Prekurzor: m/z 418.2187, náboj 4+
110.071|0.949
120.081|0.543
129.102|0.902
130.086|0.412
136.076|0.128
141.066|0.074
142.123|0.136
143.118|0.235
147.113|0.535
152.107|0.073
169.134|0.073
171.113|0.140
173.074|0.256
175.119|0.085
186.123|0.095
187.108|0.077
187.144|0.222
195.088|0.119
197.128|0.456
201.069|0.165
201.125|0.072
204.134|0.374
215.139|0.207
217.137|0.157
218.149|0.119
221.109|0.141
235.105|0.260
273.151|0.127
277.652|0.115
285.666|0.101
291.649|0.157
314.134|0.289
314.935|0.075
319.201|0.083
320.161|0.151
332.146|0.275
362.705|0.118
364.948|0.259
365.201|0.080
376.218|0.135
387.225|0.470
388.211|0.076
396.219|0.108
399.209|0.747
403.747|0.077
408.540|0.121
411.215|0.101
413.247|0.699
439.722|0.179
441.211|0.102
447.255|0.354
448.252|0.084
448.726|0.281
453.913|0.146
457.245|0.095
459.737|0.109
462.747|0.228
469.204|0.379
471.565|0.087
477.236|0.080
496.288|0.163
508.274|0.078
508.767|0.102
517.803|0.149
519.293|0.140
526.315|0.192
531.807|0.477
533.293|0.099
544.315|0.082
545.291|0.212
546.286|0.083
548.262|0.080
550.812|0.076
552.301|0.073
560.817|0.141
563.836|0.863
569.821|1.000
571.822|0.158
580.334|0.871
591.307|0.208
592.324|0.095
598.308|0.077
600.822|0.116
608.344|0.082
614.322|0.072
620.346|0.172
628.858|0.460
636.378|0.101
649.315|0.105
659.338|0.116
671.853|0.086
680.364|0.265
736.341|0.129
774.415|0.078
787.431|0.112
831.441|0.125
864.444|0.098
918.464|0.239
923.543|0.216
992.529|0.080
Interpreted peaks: 147.113 (y1 +K); 218.149 (y2 +A); 319.201 (y3 +T); 376.218 (y4 +G); 447.255 (y5 +A); 544.315 (y6 +P); 774.415 (y8 +FT(-h2o)); 831.441 (y9 +G); 918.464 (y10 +S); 459.737 (y10++); 195.088 (b2 +HG); 332.146 (b3 +H); 469.204 (b4 +H); 235.105 (b4++); 291.649 (b5++ +I); 320.161 (b6++ +G); 448.726 (b9++ +LSG); 408.540 (b12+++ +FT(-h2o)P); 129.102 (y1-H2O); 130.086 (y1-NH3); 201.125 (y2-NH3); 592.324 (y13-H2O++); 314.134 (b3-H2O); 411.215 (b8-H2O++); 439.722 (b9-H2O++); 441.211 (a4); 388.211 (HHI internal); 110.071 (Imm-H); 120.081 (Imm-F)
Best hit: HGHHIGLSGFT(-h2o)PAGTAK
Certainty: 60%
Lower-ranked matches: HGHHIGLS(-h2o)GFTPAGTAK, probability 25%
Species: Akkermansia muciniphila; Neutral mass: 1668.846 Da

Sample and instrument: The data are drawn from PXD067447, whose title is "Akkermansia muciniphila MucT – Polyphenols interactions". organism=Akkermansia muciniphila ATCC BAA-835. The sample: strain: MucT (ATCC BAA-835); material: cells; medium: basal medium; treatment: vehicle control; time: 21 h. The protease used was trypsin. The mass spectrometer used was Orbitrap Exploris 480, with HCD as the fragmentation method.